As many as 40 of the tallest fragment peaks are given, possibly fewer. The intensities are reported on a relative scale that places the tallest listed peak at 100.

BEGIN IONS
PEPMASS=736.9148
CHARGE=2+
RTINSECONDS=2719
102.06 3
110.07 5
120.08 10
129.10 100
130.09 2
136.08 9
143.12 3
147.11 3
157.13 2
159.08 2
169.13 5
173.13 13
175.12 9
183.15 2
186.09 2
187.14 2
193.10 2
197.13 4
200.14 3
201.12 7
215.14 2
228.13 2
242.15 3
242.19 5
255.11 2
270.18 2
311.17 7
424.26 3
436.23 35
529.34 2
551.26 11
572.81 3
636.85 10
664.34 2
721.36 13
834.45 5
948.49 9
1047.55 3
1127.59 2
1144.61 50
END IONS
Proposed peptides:
#1 SLKPVNIGIN(+0.98)GFGR (99%)
Mods: deamidation on N10; Molecular formula: C66H109N19O19; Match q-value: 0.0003; Taxon: Phaeodactylum tricornutum; Order taken from the database: S1-L2, G11-G13
Peak assignments: imm. F = 120.08, internal PV-CO = 169.13, a2 = 173.13, y1 = 175.12, internal PV = 197.13, internal NI-CO = 200.14, b2 = 201.12, internal NI = 228.13, internal LK = 242.19, internal PVN = 311.17, internal PVNI = 424.26, y4 = 436.23, y5 = 551.26, y11^2 = 572.81, y12^2 = 636.85, y6 = 664.34, y7 = 721.36, y8 = 834.45, y9 = 948.49, y10 = 1047.55, y11-NH3 = 1127.59, y11 = 1144.61

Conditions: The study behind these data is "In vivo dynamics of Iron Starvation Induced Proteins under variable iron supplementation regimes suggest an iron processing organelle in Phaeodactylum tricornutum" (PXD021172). The biological material was derived from Phaeodactylum tricornutum. Sample conditions: material: cells. Protein cleavage by trypsin. Instrument for these spectra: Q Exactive Plus.